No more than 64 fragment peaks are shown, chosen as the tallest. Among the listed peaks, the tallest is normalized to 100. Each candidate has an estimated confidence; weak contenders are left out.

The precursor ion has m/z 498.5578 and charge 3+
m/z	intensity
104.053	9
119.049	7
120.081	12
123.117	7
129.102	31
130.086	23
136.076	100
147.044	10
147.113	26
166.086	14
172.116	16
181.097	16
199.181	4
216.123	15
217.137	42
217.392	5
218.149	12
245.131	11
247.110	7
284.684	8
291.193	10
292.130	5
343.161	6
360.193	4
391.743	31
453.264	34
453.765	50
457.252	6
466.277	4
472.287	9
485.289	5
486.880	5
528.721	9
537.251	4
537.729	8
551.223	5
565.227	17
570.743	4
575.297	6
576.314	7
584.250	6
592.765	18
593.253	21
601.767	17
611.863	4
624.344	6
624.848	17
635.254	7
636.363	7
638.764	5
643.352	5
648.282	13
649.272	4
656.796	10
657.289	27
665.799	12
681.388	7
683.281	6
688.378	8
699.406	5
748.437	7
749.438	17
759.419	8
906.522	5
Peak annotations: 136.08 (immonium Y), 129.10 (y1-H2O), 657.29 (y11-NH3++), 147.11 (y1), 130.09 (y1-NH3), 593.25 (y10-NH3++), 592.77 (y10-H2O++), 601.77 (y10++), 218.15 (y2), 120.08 (immonium F), 665.80 (y11++), 656.80 (y11-H2O++), 292.13 (b2), 537.25 (y9++)
Best hit: YQEVTNNLEFAK with a calcium ion in place of two protons (+37.947 Da); the site is not settled - weak, 40%
Measured neutral mass: 1492.652 Da

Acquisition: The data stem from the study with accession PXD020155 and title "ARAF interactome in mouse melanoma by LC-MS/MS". This sample is of Mus musculus origin. Experimental condition: strain: NRAS-mutated mouse melanoma cells; material: cultured melanoma cells; medium: HAM F-12 with 10% fetal bovine serum; extract: anti-ARAF immunoprecipitation, on-bead tryptic digest. Proteolytic enzyme: trypsin. Instrument: Q Exactive HF-X (fragmentation by HCD).